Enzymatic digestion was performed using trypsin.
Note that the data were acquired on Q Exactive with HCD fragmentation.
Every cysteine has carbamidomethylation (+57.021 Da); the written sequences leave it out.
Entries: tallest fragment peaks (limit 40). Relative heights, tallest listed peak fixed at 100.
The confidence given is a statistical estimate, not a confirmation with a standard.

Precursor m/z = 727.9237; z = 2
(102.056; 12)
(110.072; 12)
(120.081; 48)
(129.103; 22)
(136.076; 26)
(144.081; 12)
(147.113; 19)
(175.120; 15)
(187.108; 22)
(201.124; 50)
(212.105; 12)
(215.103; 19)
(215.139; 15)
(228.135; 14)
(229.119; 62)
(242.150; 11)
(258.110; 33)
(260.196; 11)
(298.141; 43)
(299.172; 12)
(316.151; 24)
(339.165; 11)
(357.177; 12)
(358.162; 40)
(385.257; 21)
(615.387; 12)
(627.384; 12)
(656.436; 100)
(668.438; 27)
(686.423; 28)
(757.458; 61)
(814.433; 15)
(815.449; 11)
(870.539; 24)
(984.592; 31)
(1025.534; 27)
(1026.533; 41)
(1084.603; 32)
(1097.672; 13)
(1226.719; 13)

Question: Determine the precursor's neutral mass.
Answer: By the relation M = (m/z − 1.00728) × 2, M is 1453.833 Da.

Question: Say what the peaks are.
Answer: 102.056 imm E | 129.103 y1-18 | 147.113 y1 | 201.124 a2 | 229.119 b2 | 260.196 y2 | 299.172 internal NLA | 339.165 internal ELN-18 | 357.177 internal ELN | 358.162 b3 | 615.387 y5 | 686.423 y6 | 757.458 y7 | 870.539 y8 | 984.592 y9 | 1097.672 y10 | 1226.719 y11

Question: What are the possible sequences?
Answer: VEELNLAANQLLK - 90%